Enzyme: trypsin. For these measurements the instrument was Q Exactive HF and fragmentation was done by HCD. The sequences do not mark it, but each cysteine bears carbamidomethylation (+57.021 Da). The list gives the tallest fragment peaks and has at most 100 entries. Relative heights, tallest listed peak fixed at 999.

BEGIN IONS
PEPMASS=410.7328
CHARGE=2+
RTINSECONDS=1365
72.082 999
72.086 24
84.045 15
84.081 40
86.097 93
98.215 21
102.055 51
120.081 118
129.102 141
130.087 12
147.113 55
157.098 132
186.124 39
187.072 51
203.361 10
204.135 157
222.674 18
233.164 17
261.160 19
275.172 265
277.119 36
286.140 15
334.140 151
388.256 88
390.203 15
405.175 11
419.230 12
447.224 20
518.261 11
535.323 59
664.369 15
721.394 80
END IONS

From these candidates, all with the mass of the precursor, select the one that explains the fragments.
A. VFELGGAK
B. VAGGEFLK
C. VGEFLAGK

C, sequence VGEFLAGK. Compare the matched b and y ions: 3 for A, 2 for B and 9 for C.

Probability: 99%
Fragment assignments: y(1) = 147.113 | y(2) = 204.135 | y(3) = 275.172 | y(4) = 388.256 | y(5) = 535.323 | y(6) = 664.369 | y(7) = 721.394 | b(2) = 157.098 | b(3) = 286.140 | y(1)-NH3 = 130.087 | y(2)-H2O = 186.124 | a(2) = 129.102 | internal-GE = 187.072 | internal-FL-CO = 233.164 | internal-FL = 261.160 | internal-EF = 277.119 | internal-GEF = 334.140 | internal-EFL = 390.203 | internal-GEFL = 447.224 | immonium V = 72.082 | immonium E-H2O = 84.045 | immonium K-NH3 = 84.081 | immonium L/I = 86.097 | immonium E = 102.055 | immonium F = 120.081